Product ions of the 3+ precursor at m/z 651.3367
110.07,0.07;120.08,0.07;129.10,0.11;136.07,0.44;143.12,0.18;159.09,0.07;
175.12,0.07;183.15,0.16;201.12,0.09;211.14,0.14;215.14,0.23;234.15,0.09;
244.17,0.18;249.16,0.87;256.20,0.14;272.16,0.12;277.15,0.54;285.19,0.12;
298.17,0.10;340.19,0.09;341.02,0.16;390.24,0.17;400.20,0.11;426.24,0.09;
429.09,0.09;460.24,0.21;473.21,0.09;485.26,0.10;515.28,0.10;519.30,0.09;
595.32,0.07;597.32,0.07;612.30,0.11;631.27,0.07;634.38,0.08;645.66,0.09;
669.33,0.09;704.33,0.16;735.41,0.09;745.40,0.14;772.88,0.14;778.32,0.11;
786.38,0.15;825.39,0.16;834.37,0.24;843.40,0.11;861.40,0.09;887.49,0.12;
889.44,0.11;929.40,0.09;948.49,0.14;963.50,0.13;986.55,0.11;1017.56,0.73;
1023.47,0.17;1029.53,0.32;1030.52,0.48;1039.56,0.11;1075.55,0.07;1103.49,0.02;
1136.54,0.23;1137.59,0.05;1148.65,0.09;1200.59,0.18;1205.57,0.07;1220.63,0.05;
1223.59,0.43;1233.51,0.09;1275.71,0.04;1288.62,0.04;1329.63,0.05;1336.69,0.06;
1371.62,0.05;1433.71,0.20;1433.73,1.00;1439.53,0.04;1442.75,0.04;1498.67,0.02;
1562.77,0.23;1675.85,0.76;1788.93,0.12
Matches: {"YLLEPLSLYDREPESK": "99%"}
Molecular formula: C89H138N20O29; Theoretical neutral mass: 1950.9939 Da; Precursor mass error: -2.9 ppm; Bond coverage: 10 of 15; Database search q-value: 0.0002; Measured neutral mass: 1950.988 Da
Assigned peaks: y12+ at 1433.73, a2+ at 249.16, y14+ at 1675.85, b2+ at 277.15, immonium Y at 136.07, y10+ at 1223.59, y9+ at 1136.54, y13+ at 1562.77, y4+ at 460.24, y8+ at 1023.47, b3+ at 390.24, int(PL-CO) at 183.15, y13-H2O++ at 772.88, int(PL) at 211.14, y15+ at 1788.93, y10++ at 612.30, y1-H2O+ at 129.10, y7-NH3+ at 843.40, int(LS) at 201.12, y2+ at 234.15, p-NH3+++ at 645.66, int(LEP) at 340.19, y10-H2O+ at 1205.57, y11+ at 1336.69

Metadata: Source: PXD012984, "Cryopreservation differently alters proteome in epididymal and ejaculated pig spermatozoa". organism=Sus scrofa domesticus. Conditions of this sample: material: spermatozoa. Digestion was done with trypsin. Acquired on TripleTOF 5600.